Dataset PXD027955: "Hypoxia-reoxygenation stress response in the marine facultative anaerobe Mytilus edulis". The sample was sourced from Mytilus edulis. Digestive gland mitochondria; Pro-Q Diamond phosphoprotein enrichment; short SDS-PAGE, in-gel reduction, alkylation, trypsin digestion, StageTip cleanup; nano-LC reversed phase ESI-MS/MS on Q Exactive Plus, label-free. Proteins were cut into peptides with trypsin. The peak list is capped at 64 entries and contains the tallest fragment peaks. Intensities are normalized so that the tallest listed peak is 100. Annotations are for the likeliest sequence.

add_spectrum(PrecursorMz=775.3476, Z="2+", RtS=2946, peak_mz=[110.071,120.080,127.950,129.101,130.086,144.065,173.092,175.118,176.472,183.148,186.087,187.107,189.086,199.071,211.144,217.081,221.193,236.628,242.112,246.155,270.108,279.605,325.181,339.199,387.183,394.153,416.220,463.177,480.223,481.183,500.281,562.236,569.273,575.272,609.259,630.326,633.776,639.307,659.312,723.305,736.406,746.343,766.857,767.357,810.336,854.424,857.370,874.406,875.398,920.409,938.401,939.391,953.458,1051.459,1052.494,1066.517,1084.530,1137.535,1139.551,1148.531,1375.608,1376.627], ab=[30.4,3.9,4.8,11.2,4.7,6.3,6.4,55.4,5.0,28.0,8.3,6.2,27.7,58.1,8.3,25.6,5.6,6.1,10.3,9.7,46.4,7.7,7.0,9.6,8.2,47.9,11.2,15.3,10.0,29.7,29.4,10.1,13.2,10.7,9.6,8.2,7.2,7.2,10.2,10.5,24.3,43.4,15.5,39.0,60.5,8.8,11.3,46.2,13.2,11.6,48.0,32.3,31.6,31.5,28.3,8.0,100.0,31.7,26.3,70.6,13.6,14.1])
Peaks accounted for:
m/z 175.12: y1 +R
m/z 246.16: y2 +A
m/z 480.22: y4 +SM(ox)
m/z 609.26: y5 +E
m/z 723.31: y6 +N
m/z 810.34: y7 +S
m/z 938.40: y8 +Q
m/z 1148.53: y10 +PL
m/z 217.08: b2 +DT
m/z 416.22: y4-64
m/z 659.31: y6-64
m/z 746.34: y7-64
m/z 1084.53: y10-64
m/z 199.07: b2-18
m/z 270.11: b3-18
m/z 189.09: a2
m/z 339.20: int. PLQ
Possible peptides:
1) DTANPLQSNESM(ox)AR | 99%
Mods: oxidation on M12; Formula: C60H100N20O26S; Bonds covered: 9 of 13; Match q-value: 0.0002; From protein: SH3 domain-containing protein (MEDL_40552, A0A8S3T9U4); Location: 160-173; Organism: Mytilus edulis; Neutral mass: 1548.681 Da; Stretches of unproven order: D1-T2, A3-N4, P5-L6, S11-M12